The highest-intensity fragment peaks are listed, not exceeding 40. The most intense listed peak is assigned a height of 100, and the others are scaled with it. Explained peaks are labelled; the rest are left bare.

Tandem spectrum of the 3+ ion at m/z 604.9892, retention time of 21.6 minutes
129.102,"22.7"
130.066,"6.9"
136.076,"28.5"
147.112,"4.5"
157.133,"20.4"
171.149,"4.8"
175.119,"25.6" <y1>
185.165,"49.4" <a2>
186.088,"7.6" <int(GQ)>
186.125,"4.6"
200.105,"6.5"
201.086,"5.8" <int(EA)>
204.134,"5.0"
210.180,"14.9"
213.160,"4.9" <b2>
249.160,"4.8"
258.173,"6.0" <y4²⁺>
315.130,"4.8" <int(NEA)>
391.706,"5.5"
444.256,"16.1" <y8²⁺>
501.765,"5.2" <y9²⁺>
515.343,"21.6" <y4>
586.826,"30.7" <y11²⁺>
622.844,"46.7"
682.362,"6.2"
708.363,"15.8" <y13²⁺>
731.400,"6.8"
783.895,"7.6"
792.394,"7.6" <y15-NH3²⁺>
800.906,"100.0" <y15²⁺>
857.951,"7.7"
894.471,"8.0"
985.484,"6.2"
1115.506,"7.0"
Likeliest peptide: VIGQNEAVDAVSN(+0.98)AIRR
How sure: high, 90%
Mods: deamidation on N13; Molecular formula: C75H129N25O27; Calculated monoisotopic mass: 1811.9490 Da; Explained intensity: 57%; Observed mass: 1811.946 Da

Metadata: The proteins underwent trypsin digestion. Instrument and fragmentation method: Q Exactive, HCD.